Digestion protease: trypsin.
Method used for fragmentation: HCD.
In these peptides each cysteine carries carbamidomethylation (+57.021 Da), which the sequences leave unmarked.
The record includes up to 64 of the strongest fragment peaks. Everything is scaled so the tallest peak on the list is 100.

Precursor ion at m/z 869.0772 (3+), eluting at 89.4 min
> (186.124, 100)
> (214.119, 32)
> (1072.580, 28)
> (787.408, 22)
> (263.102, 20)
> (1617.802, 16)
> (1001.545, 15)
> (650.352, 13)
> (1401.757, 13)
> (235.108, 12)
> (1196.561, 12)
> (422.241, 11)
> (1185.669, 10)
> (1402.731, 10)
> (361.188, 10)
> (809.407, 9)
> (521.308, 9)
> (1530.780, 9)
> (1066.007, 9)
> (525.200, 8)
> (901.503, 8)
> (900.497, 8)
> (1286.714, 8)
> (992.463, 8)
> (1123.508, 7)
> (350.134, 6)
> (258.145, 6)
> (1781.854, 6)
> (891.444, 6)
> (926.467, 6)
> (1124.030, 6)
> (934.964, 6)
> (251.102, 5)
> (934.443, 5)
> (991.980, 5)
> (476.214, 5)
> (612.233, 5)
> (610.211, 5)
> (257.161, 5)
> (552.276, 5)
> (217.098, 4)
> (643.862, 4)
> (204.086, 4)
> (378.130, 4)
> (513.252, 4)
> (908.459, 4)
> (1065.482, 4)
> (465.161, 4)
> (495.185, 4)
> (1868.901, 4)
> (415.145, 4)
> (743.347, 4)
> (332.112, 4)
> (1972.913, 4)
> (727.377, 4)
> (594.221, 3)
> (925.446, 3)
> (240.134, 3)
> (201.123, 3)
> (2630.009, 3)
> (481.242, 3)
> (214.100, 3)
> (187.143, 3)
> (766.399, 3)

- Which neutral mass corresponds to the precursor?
  2604.210 Da, from (m/z − 1.00728) × 3.

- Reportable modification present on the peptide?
  Nope.

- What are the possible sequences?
  1. NVFDFDSYSEDTIATIHEVFQK [0.99]

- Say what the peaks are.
  186.12 is a2, 214.12 is b2, 235.11 is int FD-CO, 251.10 is int SY, 257.16 is y2-H2O, 258.15 is y2-NH3, 263.10 is int FD, 332.11 is int SED, 350.13 is int FDS, 361.19 is b3, 378.13 is int DFD, 422.24 is y3, 465.16 is int DFDS, 476.21 is b4, 481.24 is int TIHE, 521.31 is y4, 525.20 is int FDFD, 643.86 is y11^2+, 650.35 is y5, 787.41 is y6, 809.41 is y14^2+, 900.50 is y7, 901.50 is y7 isotope, 925.45 is y16-H2O^2+, 991.98 is y17^2+, 1001.55 is y8, 1072.58 is y9, 1185.67 is y10, 1196.56 is y20^2+, 1286.71 is y11, 1401.76 is y12, 1530.78 is y13, 1617.80 is y14

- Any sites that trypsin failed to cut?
  Count: 0.

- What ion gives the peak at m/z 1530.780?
  m/z 1530.780 is identified as y13, representing the last 13 residues (EDTIATIHEVFQK), charge 1+.